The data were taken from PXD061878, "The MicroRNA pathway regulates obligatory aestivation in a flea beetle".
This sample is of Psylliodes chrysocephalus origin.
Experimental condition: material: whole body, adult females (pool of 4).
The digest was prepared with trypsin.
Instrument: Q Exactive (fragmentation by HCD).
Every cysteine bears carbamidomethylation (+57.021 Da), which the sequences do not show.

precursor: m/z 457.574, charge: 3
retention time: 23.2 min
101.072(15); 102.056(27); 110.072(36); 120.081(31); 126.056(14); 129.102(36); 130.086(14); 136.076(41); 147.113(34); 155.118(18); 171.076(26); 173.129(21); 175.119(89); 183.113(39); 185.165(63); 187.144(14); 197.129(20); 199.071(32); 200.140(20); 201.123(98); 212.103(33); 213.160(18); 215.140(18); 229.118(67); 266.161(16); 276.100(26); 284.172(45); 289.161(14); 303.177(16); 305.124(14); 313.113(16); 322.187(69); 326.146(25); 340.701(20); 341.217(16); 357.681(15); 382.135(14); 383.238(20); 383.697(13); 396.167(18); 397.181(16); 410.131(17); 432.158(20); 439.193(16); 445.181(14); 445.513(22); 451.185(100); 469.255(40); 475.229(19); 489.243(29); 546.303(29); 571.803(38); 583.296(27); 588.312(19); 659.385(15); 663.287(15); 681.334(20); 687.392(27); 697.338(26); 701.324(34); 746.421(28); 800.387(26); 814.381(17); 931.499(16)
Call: IDPNNASIYVHK
Match probability: 0.99
Molecular formula: C61H95N17O19
Calculated mass: 1369.6990 Da
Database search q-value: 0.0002
Protein: Mitochondrial import receptor subunit TOM70 (PSYICH_LOCUS605, A0A9P0G6I2)
Protein positions: 438-449
Order not shown by the fragments: I1-D2, P3-N4, N5-A6
Peaks accounted for: y1+ (147.11), y2+ (284.17), y3+ (383.24), y4+ (546.30), y5+ (659.39), y6+ (746.42), y8+ (931.50), y10++ (571.80), b2+ (229.12), y1-H2O+ (129.10), y1-NH3+ (130.09), y2-H2O+ (266.16), a2+ (201.12), internal PNN (326.15), internal PNNA (397.18), Imm-H (110.07), Imm-Y (136.08)